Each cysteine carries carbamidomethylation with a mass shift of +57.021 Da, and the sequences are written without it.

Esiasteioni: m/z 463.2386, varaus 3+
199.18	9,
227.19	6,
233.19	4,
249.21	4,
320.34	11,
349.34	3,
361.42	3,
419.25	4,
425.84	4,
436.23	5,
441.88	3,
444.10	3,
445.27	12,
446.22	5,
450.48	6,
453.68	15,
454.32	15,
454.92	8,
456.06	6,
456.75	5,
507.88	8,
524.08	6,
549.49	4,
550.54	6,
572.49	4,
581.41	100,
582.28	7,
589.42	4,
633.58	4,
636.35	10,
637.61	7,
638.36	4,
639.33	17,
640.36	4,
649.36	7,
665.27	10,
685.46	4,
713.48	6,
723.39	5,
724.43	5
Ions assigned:
199.18 → a2
227.19 → b2
320.34 → y6++
450.48 → y8++
507.88 → y9++
549.49 → b9++
581.41 → y10++
636.35 → b5
639.33 → y6
640.36 → y6 13C
Best candidate: LIM(+15.99)DFIPNHSGK [99%]
Mods: oxidation on M3
Monoisotopic mass: 1386.6966 Da
Mass error: -1.9 ppm
Intensity explained: 50%
Bonds covered: 6 of 11
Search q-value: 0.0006
Measured neutral mass: 1386.694 Da
Residues whose order the peaks leave open: P7-H9, S10-K12

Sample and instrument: Organism(s): Magallana gigas. Sample conditions: material: gill mitochondria; extract: phosphoprotein-enriched mitochondrial proteins. Peptides were produced with trypsin as the protease. The fragment scans are low resolution (about ±0.5 m/z).